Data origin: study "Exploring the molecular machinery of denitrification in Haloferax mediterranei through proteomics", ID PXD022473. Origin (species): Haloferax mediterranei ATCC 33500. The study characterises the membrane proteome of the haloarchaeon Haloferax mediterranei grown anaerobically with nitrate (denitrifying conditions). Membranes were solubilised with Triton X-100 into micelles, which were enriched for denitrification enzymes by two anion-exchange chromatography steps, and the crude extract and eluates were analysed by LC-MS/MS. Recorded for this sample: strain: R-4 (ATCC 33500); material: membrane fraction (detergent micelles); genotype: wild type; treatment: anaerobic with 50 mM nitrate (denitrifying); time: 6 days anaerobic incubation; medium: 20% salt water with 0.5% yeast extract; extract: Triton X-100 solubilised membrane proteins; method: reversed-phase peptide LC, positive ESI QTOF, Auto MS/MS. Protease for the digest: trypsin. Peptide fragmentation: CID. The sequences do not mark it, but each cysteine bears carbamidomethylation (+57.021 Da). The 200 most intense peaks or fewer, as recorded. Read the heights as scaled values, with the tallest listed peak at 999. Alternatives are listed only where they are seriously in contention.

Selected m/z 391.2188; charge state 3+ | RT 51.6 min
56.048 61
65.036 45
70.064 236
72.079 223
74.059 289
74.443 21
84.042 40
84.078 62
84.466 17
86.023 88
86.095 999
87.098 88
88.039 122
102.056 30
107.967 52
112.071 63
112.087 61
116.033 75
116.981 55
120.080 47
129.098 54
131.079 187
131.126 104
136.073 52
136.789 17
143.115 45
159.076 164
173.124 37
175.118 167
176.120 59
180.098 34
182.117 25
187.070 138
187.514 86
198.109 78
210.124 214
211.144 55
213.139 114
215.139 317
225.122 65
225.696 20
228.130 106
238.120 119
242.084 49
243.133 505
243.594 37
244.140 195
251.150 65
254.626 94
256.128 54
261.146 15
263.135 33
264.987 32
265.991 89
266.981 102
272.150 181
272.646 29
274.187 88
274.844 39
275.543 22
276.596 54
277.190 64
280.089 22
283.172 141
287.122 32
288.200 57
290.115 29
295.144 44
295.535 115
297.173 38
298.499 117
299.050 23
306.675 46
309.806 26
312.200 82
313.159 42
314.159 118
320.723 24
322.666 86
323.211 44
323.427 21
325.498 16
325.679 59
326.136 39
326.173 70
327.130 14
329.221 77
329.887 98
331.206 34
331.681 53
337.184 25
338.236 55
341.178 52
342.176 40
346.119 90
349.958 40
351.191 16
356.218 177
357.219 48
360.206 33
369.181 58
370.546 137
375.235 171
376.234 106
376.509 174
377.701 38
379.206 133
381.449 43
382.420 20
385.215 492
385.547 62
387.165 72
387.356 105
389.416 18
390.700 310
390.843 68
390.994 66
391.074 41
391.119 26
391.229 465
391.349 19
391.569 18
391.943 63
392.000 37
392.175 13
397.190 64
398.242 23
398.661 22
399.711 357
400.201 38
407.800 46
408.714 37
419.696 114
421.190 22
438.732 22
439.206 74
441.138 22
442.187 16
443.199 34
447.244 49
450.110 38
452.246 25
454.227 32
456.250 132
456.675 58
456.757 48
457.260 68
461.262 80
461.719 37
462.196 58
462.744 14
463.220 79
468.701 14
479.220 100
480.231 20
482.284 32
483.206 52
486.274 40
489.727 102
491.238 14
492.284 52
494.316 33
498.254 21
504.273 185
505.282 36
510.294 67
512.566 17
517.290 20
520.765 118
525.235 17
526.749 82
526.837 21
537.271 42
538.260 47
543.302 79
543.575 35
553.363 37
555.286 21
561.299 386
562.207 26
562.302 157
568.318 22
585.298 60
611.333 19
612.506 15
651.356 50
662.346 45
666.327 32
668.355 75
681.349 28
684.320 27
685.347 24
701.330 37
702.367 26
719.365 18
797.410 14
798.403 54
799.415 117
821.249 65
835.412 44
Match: LELPGTGETVR
Posterior probability: 0.99
Next best: n/a
Modified residues: none
Calculated monoisotopic mass: 1170.6245 Da
Share of listed intensity explained: 40%
Bonds covered: 9 of 10
Protein: DUF2267 domain-containing protein (HFX_1777, I3R5H2)
Position in protein: 14-24
Matched peaks: 86.10 Imm-L/I, 243.13 b2, 385.22 prec-18^3, 561.30 y5, 399.71 y8-18^2, 215.14 a2, 70.06 Imm-P, 72.08 Imm-V, 504.27 y4, 272.15 y5-18^2, 356.22 b3, 375.24 y3, 175.12 y1, 159.08 int(GT), 562.30 y5 isotope, 187.07 int(GE), 456.25 y9-18^2, 238.12 int(PGT-18), 520.77 y10-18^2, 274.19 y2, 87.10 Imm-L/I isotope, 322.67 y6-18^2, 668.36 b7, 510.29 b5, 225.12 b2-18, 385.55 prec-18^3 isotope, 112.09 Imm-R-17, 211.14 int(LP), 256.13 int(PGT), 798.40 y8-18, 331.68 y6^2, 492.28 b5-18, 357.22 b3 isotope, 662.35 y6, 486.27 y4-18, 400.20 y8-17^2, 408.71 y8^2, 102.06 Imm-E, 611.33 b6, 719.37 y7, 797.41 b8